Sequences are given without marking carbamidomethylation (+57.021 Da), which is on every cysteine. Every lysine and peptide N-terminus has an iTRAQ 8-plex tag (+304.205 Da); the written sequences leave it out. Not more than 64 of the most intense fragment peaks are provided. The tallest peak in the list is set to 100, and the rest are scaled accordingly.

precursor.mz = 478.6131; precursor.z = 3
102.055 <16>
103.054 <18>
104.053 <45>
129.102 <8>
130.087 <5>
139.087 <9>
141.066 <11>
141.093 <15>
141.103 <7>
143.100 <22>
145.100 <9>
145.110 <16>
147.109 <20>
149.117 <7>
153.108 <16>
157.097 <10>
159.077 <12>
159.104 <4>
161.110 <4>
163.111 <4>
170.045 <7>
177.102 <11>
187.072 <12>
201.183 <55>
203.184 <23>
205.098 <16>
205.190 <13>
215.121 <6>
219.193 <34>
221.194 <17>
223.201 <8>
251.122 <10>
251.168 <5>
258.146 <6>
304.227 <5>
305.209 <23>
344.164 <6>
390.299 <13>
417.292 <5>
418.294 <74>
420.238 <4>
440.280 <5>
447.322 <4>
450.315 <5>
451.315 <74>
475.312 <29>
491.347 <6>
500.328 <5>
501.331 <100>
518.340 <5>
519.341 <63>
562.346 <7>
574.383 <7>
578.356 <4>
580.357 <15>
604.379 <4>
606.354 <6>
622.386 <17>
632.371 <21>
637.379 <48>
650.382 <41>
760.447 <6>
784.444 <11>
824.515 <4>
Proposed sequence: LTMFGEK - very strong
Intensity explained: 57%; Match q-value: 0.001; Precursor neutral mass: 1432.817 Da; Residues the ladder does not order: none
Assignments: 501.33 [b2-H2O] | 418.29 [b1] | 451.32 [y1] | 519.34 [b2] | 637.38 [y3] | 104.05 [Imm-M] | 650.38 [b3] | 305.21 [whole tag] | 632.37 [b3-H2O] | 622.39 [a3] | 205.10 [internal-FG] | 102.06 [Imm-E] | 580.36 [y2] | 390.30 [a1] | 159.08 [internal-GE-CO] | 187.07 [internal-GE] | 177.10 [internal-FG-CO] | 784.44 [y4] | 562.35 [y2-H2O] | 491.35 [a2]

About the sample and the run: Organism(s): Homo sapiens. Sample conditions: material: uterosacral ligament connective tissue. Cleaved with trypsin. Acquisition instrument: Q Exactive.